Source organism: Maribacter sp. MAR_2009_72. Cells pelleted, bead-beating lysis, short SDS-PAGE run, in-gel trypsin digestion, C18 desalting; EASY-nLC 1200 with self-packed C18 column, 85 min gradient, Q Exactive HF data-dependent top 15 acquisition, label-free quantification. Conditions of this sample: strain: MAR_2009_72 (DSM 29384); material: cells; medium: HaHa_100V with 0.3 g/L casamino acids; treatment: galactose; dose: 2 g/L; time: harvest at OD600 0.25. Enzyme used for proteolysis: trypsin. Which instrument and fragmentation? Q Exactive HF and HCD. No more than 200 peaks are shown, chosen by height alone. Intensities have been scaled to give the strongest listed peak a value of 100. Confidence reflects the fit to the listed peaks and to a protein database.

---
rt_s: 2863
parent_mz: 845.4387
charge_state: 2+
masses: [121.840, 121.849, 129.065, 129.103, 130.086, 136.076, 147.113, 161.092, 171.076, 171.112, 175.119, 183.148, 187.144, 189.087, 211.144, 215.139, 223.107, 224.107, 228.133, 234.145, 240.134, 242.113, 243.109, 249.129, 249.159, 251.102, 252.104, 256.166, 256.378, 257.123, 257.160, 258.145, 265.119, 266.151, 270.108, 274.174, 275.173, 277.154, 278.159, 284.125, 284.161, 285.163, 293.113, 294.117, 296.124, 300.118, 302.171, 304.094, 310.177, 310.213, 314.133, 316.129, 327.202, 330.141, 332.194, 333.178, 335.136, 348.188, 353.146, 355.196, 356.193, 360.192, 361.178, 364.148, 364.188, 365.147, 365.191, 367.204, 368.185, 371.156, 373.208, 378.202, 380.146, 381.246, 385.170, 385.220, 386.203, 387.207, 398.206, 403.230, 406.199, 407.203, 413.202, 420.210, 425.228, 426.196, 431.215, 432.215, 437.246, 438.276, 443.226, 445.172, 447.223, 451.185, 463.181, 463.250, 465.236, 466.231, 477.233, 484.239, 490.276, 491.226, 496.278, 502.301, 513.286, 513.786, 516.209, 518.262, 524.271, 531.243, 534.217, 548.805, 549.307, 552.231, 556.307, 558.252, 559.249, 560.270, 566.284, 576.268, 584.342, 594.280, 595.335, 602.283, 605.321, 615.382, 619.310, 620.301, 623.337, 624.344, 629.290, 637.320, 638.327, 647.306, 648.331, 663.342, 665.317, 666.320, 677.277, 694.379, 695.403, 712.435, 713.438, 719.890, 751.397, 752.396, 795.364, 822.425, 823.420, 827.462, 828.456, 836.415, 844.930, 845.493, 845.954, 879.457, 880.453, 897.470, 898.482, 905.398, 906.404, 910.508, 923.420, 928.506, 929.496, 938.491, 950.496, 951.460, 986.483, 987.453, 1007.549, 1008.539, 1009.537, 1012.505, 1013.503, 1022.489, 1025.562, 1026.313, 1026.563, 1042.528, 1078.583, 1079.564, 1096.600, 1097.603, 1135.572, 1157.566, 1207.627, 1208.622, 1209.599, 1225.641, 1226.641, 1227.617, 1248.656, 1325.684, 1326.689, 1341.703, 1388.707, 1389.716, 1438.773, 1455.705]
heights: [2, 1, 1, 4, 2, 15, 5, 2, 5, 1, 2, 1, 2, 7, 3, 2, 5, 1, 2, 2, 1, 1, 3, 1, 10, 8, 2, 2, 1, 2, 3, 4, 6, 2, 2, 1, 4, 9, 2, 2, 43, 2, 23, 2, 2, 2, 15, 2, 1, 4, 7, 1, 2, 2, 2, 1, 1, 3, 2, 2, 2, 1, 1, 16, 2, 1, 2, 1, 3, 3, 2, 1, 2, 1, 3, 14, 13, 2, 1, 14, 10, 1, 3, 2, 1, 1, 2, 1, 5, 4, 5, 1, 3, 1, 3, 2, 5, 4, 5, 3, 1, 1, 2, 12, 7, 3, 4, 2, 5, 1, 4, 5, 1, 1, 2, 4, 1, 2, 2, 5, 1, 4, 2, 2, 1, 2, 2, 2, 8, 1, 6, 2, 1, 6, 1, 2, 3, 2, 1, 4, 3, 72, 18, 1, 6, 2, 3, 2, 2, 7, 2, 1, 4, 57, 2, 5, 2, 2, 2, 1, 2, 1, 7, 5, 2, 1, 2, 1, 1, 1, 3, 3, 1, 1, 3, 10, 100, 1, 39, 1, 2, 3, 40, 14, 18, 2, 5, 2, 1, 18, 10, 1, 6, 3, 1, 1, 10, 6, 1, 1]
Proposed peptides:
* STIYEAPTDPLVQQK (99%)
Chemical formula: C75H120N18O26 | Monoisotopic mass: 1688.8621 Da | Error: +0.4 ppm | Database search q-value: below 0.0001 | Measured neutral mass: 1688.863 Da | Order not fixed by the main ion series: S1-T2
Assignments:
  129.103 y(1)-H2O
  130.086 y(1)-NH3
  136.076 imm. Y
  147.113 y(1)
  161.092 a(2)
  171.076 b(2)-H2O
  183.148 internal-PL-CO
  187.144 internal-TI-CO
  189.087 b(2)
  211.144 internal-PL
  215.139 internal-TI
  228.133 internal-VQ
  249.159 internal-IY-CO
  257.123 internal-QQ
  257.160 y(2)-H2O
  258.145 y(2)-NH3
  265.119 internal-YE-CO
  274.174 a(3)
  275.173 y(2)
  277.154 internal-IY
  278.159 internal-IY iso1
  284.161 b(3)-H2O
  285.163 b(3)-H2O iso1
  293.113 internal-YE
  294.117 internal-YE iso1
  296.124 internal-PTD-H2O
  302.171 b(3)
  310.213 internal-PLV
  314.133 internal-PTD
  356.193 internal-VQQ
  360.192 internal-TIY-H2O
  364.148 internal-YEA
  378.202 internal-TIY
  385.170 internal-APTD
  385.220 y(3)-H2O
  386.203 y(3)-NH3
  387.207 y(3)-NH3 iso1
  403.230 y(3)
  406.199 internal-IYE
  407.203 internal-IYE iso1
  447.223 b(4)-H2O
  465.236 b(4)
  477.233 internal-IYEA
  502.301 y(4)
  513.286 y(9)^2
  513.786 y(9)^2 iso1
  524.271 internal-PTDPL
  548.805 y(10)^2
  549.307 y(10)^2 iso1
  566.284 a(5)
  576.268 b(5)-H2O
  594.280 b(5)
  615.382 y(5)
  623.337 internal-PTDPLV
  624.344 internal-PTDPLV iso1
  637.320 a(6)
  638.327 a(6) iso1
  647.306 b(6)-H2O
  665.317 b(6)
  695.403 y(6)-NH3
  712.435 y(6)
  713.438 y(6) iso1
  751.397 y(13)^2
  827.462 y(7)
  910.508 y(8)-H2O
  928.506 y(8)
  1007.549 y(9)-H2O
  1008.539 y(9)-NH3
  1009.537 y(9)-NH3 iso1
  1025.562 y(9)
  1026.563 y(9) iso1
  1078.583 y(10)-H2O
  1079.564 y(10)-NH3
  1096.600 y(10)
  1097.603 y(10) iso1
  1207.627 y(11)-H2O
  1208.622 y(11)-H2O iso1
  1225.641 y(11)
  1226.641 y(11) iso1
  1388.707 y(12)
  1389.716 y(12) iso1
Another precursor seems to contribute: LSNQILVQENDYVR, charge 2, m/z 845.94; its peaks: y(1) 175.119, b(4) 443.226, b(5) 556.307, y(5) 666.320, y(6) 795.364, y(7) 923.420, y(8) 1022.489, y(9) 1135.572, y(10) 1248.656